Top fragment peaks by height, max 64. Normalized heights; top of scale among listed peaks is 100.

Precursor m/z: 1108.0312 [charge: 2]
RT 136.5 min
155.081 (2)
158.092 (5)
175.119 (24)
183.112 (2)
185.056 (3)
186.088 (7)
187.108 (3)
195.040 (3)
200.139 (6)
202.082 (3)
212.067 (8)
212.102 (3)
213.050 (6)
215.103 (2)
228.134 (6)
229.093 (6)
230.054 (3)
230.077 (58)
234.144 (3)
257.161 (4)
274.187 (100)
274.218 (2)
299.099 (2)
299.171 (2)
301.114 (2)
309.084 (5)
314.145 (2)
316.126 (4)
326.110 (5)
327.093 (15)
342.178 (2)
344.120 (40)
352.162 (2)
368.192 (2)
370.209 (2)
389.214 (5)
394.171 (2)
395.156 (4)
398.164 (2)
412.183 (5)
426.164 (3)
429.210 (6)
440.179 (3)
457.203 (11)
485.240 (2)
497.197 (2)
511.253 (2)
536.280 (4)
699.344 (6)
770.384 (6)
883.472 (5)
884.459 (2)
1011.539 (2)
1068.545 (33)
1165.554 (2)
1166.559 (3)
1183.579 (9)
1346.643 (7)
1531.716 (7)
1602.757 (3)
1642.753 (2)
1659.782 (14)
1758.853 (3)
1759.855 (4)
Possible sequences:
- DNNLVGAGQYN[Deamidated]GQLAYFDVR, probability 99%
PTMs: deamidation on N11; Molecular formula: C97H143N27O33; Theoretical neutral mass: 2214.0342 Da; Error: +6.2 ppm; Matched intensity: 90%; Bonds covered: 17 of 19; Precursor neutral mass: 2214.048 Da; Stretches of unproven order: D1-N2, G8-Q9
Fragment ions: y1 at 175.119, y2 at 274.187, y3 at 389.214, y4 at 536.280, y5 at 699.344, y6 at 770.384, y7 at 883.472, y8 at 1011.539, y9 at 1068.545, y10 at 1183.579, y11 at 1346.643, y13 at 1531.716, y14 at 1602.757, y15 at 1659.782, y16 at 1758.853, b2 at 230.077, b3 at 344.120, b4 at 457.203, y1-NH3 at 158.092, y2-NH3 at 257.161, y10-H2O at 1165.554, y10-NH3 at 1166.559, y15-NH3 at 1642.753, b2-H2O at 212.067, b2-NH3 at 213.050, b3-H2O at 326.110, b3-NH3 at 327.093, b4-NH3 at 440.179, a2 at 202.082, a3 at 316.126, a4 at 429.210, int(GQ) at 186.088, int(DV-CO) at 187.108, int(NL-CO) at 200.139, int(DV) at 215.103, int(NL) at 228.134, int(NN) at 229.093, int(GQL) at 299.171, int(N[Deamidated]GQ) at 301.114, int(GAGQ) at 314.145, int(NNL) at 342.178, int(GQLA) at 370.209, int(YFD) at 426.164, y16 iso1 at 1759.855

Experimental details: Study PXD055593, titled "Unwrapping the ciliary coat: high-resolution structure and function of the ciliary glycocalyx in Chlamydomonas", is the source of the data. Organism: Chlamydomonas reinhardtii. The study characterises the ciliary glycocalyx of Chlamydomonas reinhardtii, whose main component is the mucin-like glycoprotein FMG1B, using cryo-EM, cryo-ET and proteomics, and compares wild type with fmg1b and fmg1a-fmg1b mutants. The runs deposited here are in-source CID LC-MS/MS analyses of isolated cilia from the wild-type strain, used to identify N-glycosites of FMG1B. Recorded for this sample: strain: M32; genotype: wild type; material: isolated cilia. enzyme=trypsin. Measured on Q Exactive HF (HCD).